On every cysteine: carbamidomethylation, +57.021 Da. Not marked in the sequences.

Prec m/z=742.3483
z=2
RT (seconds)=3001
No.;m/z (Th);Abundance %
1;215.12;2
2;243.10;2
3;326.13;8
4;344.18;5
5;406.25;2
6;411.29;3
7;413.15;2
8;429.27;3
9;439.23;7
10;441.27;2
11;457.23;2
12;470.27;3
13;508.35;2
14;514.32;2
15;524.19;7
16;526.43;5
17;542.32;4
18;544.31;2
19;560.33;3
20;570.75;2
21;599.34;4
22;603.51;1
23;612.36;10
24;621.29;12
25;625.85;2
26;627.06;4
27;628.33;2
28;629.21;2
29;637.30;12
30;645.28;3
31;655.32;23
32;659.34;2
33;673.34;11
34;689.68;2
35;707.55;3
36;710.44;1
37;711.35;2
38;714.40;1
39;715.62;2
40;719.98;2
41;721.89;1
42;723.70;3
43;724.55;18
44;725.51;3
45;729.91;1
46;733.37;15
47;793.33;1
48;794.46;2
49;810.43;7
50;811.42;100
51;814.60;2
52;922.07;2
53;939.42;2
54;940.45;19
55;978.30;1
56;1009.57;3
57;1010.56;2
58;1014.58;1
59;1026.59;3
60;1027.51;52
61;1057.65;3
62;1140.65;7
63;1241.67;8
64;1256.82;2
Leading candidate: LETISEPDENGNR[Label:13C(6)15N(4)] [very strong, 99%]
PTMs: a heavy SILAC label on R13
Error: -0.4 ppm
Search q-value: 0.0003
Source protein: Pyruvate carboxylase (pycA, A0A0H3JRU9)
Species: Staphylococcus aureus
Stretches of unproven order: L1-E2, P7-D8, N10-R13
Matched peaks:
- y7, 811.42
- y9, 1027.51
- b6-H2O, 655.32
- y8, 940.45
- prec-H2O^2, 733.37
- y11^2, 621.29
- b6, 673.34
- y11-H2O^2, 612.36
- y11, 1241.67
- b3-H2O, 326.13
- y10, 1140.65
- b4-H2O, 439.23
- b3, 344.18
- b5-H2O, 526.43
- y5, 599.34
- a4, 429.27
- y9-H2O, 1009.57
- y4, 470.27
- b4, 457.23
- y9^2, 514.32
- b5, 544.31
- b2, 243.10
- b9, 1014.58

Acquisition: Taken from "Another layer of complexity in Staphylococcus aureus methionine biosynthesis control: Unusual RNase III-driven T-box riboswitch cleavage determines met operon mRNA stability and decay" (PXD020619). The material is from Staphylococcus aureus subsp. aureus str. Newman. Enzyme: trypsin. Ion dissociation was performed by CID. Low-resolution MS/MS; allow 0.5 m/z on fragment masses.